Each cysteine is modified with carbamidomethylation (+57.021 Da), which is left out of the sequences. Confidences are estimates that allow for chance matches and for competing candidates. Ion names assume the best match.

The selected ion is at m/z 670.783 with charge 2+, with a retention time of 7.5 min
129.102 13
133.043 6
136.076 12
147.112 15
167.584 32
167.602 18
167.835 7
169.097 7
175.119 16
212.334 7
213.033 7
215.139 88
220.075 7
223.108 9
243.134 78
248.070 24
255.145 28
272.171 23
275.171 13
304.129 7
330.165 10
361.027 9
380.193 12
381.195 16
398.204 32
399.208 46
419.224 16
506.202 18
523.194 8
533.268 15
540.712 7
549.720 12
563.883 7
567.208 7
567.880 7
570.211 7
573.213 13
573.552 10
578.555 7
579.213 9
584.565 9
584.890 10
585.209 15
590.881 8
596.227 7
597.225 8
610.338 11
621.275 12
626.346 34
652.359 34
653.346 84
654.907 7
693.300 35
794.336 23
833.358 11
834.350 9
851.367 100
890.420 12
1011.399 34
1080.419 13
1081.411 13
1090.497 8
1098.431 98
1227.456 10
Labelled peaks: 147.112 y(1) +K, 275.171 y(3) +GA, 419.224 y(5) +GS, 533.268 y(6) +N, 693.300 y(7) +C, 851.367 y(9) +GT, 1011.399 y(10) +C, 506.202 y(10)²⁺, 1098.431 y(11) +S, 549.720 y(11)²⁺, 243.134 b(2) +LE, 330.165 b(3) +S, 129.102 y(1)-H2O, 833.358 y(9)-H2O, 834.350 y(9)-NH3, 1080.419 y(11)-H2O, 1081.411 y(11)-NH3, 540.712 y(11)-H2O²⁺, 215.139 a(2), 220.075 int(SC-CO), 248.070 int(SC), 133.043 imm. C(cam)
Rank 1: LESCGTCNGSGAK - 0.99
Mods: only the fixed ones
Chemical formula: C50H85N17O22S2
Theoretical neutral mass: 1339.5497 Da
Share of listed intensity explained: 49%
Bond coverage: 8 of 12
Neutral mass: 1339.551 Da

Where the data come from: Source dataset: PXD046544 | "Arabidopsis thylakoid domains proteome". Origin (species): Arabidopsis thaliana. Protein cleavage by trypsin. MS2 spectra: HCD, acquired on Q Exactive.